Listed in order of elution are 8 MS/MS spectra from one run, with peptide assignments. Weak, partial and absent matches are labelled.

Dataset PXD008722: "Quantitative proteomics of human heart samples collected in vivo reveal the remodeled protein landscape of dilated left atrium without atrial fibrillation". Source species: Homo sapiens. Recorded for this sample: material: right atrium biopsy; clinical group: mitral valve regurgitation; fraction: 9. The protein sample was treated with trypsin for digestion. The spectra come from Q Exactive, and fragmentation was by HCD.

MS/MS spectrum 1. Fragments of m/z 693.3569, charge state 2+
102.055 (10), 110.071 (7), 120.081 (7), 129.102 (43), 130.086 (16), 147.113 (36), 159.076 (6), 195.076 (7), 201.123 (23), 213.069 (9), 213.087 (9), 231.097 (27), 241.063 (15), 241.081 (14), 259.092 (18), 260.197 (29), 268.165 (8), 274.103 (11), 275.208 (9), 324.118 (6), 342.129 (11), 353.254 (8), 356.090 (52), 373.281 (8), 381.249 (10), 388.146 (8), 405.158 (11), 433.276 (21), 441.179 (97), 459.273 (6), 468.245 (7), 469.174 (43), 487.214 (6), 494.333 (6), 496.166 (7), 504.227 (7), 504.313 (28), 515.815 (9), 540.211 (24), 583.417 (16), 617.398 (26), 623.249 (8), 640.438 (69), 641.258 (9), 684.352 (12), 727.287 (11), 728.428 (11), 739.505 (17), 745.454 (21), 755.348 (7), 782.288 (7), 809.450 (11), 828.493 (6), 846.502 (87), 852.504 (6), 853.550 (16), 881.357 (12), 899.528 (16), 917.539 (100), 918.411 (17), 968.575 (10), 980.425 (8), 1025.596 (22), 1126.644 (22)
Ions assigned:
y1-H2O 129.102
y1-NH3 130.086
y1 147.113
internal-GT 159.076
a2 213.069
internal-PD 213.087
b2 241.063
y2 275.208
b3 356.090
y4 433.276
a4 441.179
y9++ 459.273
b4 469.174
y5 504.313
y10++ 515.815
b5 540.211
y6 617.398
b6-H2O 623.249
b6 641.258
parent-H2O++ 684.352
y7-NH3 728.428
y7 745.454
y8-H2O 828.493
y8 846.502
y9-H2O 899.528
y9 917.539
Peptide candidates:
1) C(+39.99)PDIATQLAGTKK (medium, 75%)

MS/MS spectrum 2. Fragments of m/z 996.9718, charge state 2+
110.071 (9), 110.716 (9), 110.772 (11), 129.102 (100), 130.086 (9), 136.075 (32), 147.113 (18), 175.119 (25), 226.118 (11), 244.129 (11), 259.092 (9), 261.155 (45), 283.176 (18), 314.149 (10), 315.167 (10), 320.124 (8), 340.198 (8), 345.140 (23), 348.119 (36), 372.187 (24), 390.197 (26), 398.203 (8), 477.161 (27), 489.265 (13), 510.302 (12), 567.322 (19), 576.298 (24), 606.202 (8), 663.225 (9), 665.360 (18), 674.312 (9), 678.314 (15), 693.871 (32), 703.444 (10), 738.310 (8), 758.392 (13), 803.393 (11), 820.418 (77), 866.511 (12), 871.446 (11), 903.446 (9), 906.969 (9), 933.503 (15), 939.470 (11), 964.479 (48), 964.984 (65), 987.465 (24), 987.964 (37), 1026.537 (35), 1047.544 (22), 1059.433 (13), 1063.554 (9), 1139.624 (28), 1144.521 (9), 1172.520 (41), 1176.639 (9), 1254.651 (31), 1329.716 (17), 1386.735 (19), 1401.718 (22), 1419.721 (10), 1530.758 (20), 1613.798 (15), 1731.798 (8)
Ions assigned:
imm. Y 136.075
y1 175.119
b3 315.167
b4-CH4SO 398.203
b6-CH4SO 674.312
y6 703.444
b6 738.310
y7 866.511
y14-CH4SO++ 871.446
y14++ 903.446
parent-CH4SO++ 964.479
parent-CH4SO++ iso1 964.984
parent-H2O++ 987.465
parent-NH3++ 987.964
y8 1026.537
y9 1139.624
y10 1254.651
y11 1401.718
y12 1530.758
y13-CH4SO 1613.798
Peptide candidates:
1) DAKM(+15.99)EFDIC(+57.02)YTSVLKR isolated at M+1 (fairly high, 90%)
Chemical formula: C86H138N22O28S2; Backbone bonds with an ion: 10 of 15; Taxon: Homo sapiens

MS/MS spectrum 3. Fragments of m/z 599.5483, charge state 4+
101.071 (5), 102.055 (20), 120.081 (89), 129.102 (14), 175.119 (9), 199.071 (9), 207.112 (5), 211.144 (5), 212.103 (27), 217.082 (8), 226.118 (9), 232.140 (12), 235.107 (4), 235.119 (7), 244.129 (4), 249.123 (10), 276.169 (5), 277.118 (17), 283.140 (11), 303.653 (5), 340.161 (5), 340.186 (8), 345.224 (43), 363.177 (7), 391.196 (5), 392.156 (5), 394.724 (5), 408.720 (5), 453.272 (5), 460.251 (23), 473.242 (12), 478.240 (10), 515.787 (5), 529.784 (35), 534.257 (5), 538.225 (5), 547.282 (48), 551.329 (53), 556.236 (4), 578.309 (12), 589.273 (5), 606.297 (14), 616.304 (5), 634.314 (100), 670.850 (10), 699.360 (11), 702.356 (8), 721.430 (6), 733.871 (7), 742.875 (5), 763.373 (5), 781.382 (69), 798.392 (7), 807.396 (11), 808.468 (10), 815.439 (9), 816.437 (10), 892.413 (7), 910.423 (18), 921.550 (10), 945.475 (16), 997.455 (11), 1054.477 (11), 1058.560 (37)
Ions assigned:
imm. Q 101.071
imm. E 102.055
imm. F 120.081
y1 175.119
internal-SE-H2O 199.071
internal-FS-CO 207.112
internal-PL 211.144
internal-PN 212.103
internal-SE 217.082
b2-H2O 226.118
y2 232.140
internal-FS 235.107
b6+++ 235.119
b2 244.129
internal-EF-CO 249.123
internal-EF 277.118
internal-PNA 283.140
b5++ 303.653
internal-PNAG 340.161
internal-PLE 340.186
y3 345.224
internal-PHQ 363.177
y7++ 391.196
b7++ 408.720
internal-PLEL 453.272
y4 460.251
b8++ 473.242
b4 478.240
b9++ 529.784
y5 547.282
internal-PNAGSE 556.236
b10++ 578.309
b5-NH3 589.273
b5 606.297
y6-H2O 616.304
y6 634.314
b12++ 670.850
b13++ 699.360
internal-PHQPLE 702.356
b14-H2O++ 733.871
b14++ 742.875
y7-H2O 763.373
y7 781.382
b15-H2O++ 798.392
b15++ 807.396
b7 816.437
y8-H2O 892.413
y8 910.423
b8 945.475
y9 997.455
y10 1054.477
b9 1058.560
Peptide candidates:
1) DKPHQPLELPNAGSEFSSDLGR isolated at M+1 (fairly high, 95%)
Chemical formula: C103H160N30O36; Backbone bonds with an ion: 18 of 21; Taxon: Homo sapiens

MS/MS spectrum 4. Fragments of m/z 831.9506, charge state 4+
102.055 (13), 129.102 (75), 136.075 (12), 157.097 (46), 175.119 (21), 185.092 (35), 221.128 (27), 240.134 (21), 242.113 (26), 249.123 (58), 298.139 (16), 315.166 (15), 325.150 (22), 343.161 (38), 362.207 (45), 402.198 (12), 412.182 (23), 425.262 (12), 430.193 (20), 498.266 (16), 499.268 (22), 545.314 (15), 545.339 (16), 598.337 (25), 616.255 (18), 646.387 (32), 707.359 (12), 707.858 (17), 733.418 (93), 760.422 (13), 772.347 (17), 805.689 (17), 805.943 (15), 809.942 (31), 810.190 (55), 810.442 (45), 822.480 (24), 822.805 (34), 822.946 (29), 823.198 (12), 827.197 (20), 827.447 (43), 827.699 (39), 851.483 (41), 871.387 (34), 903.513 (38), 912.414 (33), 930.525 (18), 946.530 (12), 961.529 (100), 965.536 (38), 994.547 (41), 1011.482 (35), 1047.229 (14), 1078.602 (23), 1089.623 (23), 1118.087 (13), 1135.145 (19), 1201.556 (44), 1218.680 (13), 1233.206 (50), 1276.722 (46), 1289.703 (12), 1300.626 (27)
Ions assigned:
imm. E 102.055
a2 157.097
y1 175.119
b2 185.092
b3 242.113
a4 315.166
b4-H2O 325.150
b4 343.161
a5 402.198
b5-H2O 412.182
b5 430.193
y10++ 545.314
y5 545.339
b7 616.255
y6 646.387
y7 733.418
b9 772.347
y32++++ 809.942
y32++++ iso1 810.190
y32++++ iso2 810.442
y23+++ 822.480
parent-H2O++++ 827.197
parent-NH3++++ 827.447
parent-NH3++++ iso1 827.699
y24+++ 851.483
y26+++ 903.513
y27+++ 946.530
y9 961.529
y28+++ 965.536
y29+++ 994.547
y31+++ 1047.229
y20++ 1078.602
y10 1089.623
b23++ 1118.087
y21++ 1135.145
y23++ 1233.206
y24++ 1276.722
y12 1289.703
Peptide candidates:
1) SPGTSGEGVSPVITVRPVNVTAEKEVSTGTVLR isolated at M+1 (high, 99%)
Chemical formula: C142H243N41O50; Backbone bonds with an ion: 18 of 32; Taxon: Homo sapiens

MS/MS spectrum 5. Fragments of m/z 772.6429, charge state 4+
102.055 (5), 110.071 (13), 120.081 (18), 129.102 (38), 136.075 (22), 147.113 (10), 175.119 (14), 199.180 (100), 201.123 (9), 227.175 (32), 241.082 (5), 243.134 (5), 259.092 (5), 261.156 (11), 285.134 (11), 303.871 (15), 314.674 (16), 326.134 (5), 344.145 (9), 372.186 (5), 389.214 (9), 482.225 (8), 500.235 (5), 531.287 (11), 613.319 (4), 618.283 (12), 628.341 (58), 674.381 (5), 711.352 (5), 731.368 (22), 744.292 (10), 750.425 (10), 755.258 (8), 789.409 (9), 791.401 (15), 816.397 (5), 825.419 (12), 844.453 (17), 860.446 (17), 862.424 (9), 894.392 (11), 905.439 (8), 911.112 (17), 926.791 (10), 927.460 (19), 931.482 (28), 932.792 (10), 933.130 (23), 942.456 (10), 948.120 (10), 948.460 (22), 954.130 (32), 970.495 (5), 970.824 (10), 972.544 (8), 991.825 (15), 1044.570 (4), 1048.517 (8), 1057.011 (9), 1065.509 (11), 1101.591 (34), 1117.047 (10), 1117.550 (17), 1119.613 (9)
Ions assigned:
imm. E 102.055
imm. H 110.071
imm. F 120.081
y1-H2O 129.102
y1 147.113
a2 199.180
internal-IS 201.123
b2 227.175
internal-EE-H2O 241.082
internal-LE 243.134
internal-EE 259.092
y2 261.156
y3-NH3 372.186
y3 389.214
internal-LEEQ 500.235
b5 613.319
y5 618.283
y6 731.368
y20+++ 825.419
y7 844.453
y22+++ 911.112
y15++ 927.460
y23+++ 954.130
y8 972.544
y24+++ 991.825
y17++ 1048.517
y18++ 1117.047
y18++ iso1 1117.550
y9 1119.613
Peptide candidates:
1) LLEEQLQHEISNKM(+15.99)EEFKILNDQNK isolated at M+1 (high, 99%)
Chemical formula: C133H216N36O46S; Backbone bonds with an ion: 15 of 24; Taxon: Homo sapiens

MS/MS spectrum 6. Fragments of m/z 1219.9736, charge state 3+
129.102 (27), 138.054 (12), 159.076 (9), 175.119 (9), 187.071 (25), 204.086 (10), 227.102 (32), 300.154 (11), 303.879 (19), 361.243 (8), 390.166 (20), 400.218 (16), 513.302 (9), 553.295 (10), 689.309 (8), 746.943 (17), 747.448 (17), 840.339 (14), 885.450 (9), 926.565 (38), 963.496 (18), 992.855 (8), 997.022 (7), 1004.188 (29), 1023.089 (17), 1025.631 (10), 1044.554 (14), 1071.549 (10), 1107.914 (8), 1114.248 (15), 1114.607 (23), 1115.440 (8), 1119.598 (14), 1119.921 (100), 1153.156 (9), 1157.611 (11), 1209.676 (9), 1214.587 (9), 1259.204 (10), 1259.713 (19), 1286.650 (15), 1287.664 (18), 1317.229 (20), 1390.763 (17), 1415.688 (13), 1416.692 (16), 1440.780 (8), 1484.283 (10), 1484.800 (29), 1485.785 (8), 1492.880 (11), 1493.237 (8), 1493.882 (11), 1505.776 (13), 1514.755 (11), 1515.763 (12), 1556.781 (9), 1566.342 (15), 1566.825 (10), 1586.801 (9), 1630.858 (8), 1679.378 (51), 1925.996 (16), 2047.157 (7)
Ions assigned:
y1-H2O 129.102
a2 159.076
b2 187.071
b3 300.154
b6 689.309
y13++ 746.943
y13++ iso1 747.448
y8 926.565
y18++ 1023.089
y9 1025.631
y21++ 1209.676
y22++ 1259.204
y22++ iso1 1259.713
y25++ 1440.780
y13 1492.880
y13 iso1 1493.882
Peptide candidates:
1) DALPEYSTFDVNMKPVVQEPNQKVPVNELKVK isolated at M+2 (medium, 70%)
2) DALPEYSTFDVN(+0.98)MKPVVQEPNQKVPVNELKVK isolated at M+1 (very low, 20%)
Taxon: Homo sapiens

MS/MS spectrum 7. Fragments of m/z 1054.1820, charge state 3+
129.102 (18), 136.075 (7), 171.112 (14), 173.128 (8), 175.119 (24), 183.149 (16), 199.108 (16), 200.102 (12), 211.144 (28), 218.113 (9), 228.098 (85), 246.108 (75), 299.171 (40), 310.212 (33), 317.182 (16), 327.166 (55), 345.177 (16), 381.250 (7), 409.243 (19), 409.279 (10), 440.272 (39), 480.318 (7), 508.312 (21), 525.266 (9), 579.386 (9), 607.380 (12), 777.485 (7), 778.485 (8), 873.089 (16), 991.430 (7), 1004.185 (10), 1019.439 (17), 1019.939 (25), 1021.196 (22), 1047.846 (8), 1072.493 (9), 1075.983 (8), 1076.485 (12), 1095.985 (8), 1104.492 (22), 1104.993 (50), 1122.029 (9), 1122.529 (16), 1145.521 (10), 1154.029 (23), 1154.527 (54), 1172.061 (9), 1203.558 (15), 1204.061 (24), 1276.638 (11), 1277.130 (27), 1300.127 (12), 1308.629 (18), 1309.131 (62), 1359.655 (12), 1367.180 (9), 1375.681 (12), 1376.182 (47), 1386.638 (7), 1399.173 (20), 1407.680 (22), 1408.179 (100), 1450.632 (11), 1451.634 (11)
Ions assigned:
imm. Y 136.075
y1 175.119
internal-GAA 200.102
a3 218.113
b3-H2O 228.098
b3 246.108
internal-VAQ 299.171
internal-PLV 310.212
a4 317.182
b4-H2O 327.166
b4 345.177
internal-PTPL 409.243
internal-PLVV 409.279
y3 440.272
internal-PTPLV 508.312
b6-H2O 525.266
internal-PLVVGL 579.386
internal-PTPLVV 607.380
y17++ 1019.439
y17++ iso1 1019.939
parent-NH3+++ 1047.846
y19-CH4SO++ 1072.493
y18++ 1075.983
y18++ iso1 1076.485
y19-NH3++ 1095.985
y19++ 1104.492
y19++ iso1 1104.993
y20-CH4SO++ 1122.029
y20-CH4SO++ iso1 1122.529
y20-NH3++ 1145.521
y20++ 1154.029
y20++ iso1 1154.527
y21++ 1203.558
y21++ iso1 1204.061
y23-CH4SO++ 1276.638
y23-CH4SO++ iso1 1277.130
y23-NH3++ 1300.127
y23++ 1308.629
y23++ iso1 1309.131
y25-CH4SO++ 1375.681
y25-CH4SO++ iso1 1376.182
y11-CH4SO 1386.638
y25-NH3++ 1399.173
y25++ 1407.680
y25++ iso1 1408.179
y11 1450.632
y11 iso1 1451.634
Peptide candidates:
1) SGTVPTPLVVGLGAAC(+57.02)EVAQQEM(+15.99)EYDHKR isolated at M+2 (fairly high, 90%)
Chemical formula: C134H216N38O46S2; Backbone bonds with an ion: 11 of 28; Taxon: Homo sapiens

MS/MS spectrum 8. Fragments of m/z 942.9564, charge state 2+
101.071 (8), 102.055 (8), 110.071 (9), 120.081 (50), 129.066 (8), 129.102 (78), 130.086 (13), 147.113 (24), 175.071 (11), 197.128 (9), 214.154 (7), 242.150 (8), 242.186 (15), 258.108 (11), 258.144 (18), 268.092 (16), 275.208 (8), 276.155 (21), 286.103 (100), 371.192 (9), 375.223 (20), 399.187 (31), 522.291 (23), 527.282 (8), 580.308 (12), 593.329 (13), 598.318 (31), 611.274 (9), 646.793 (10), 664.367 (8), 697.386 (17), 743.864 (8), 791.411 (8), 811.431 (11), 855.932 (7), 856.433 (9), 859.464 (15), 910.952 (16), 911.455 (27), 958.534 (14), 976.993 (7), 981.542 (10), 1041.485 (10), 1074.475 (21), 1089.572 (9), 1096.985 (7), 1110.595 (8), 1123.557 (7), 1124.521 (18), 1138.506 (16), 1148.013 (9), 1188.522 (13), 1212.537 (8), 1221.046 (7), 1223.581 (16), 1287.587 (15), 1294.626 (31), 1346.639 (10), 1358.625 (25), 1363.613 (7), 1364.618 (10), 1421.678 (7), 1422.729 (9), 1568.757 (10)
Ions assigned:
imm. Q 101.071
imm. E 102.055
imm. F 120.081
y1-H2O 129.102
y1-NH3 130.086
y1 147.113
internal-QL-CO 214.154
internal-QL 242.150
internal-LK 242.186
a2 258.108
y2-H2O 258.144
b2-H2O 268.092
y2 276.155
b2 286.103
a3 371.192
y3 375.223
b3 399.187
y4 522.291
b4 527.282
b5-H2O 580.308
y5 593.329
b5 598.318
b10++ 611.274
b11++ 646.793
y6 664.367
b6 697.386
y13++ 743.864
y7 811.431
parent-CH4SO++ 910.952
parent-CH4SO++ iso1 911.455
y9 1041.485
b9 1074.475
y10-CH4SO 1124.521
y10 1188.522
y11 1287.587
y12-CH4SO 1294.626
y12 1358.625
b12 1363.613
b12 iso1 1364.618
y13-CH4SO 1422.729
Peptide candidates:
1) (+27.99)-EQLKAVM(+15.99)DDFAAFVEK (fairly high, 85%)
Chemical formula: C84H129N19O28S; Backbone bonds with an ion: 13 of 15; Taxon: Homo sapiens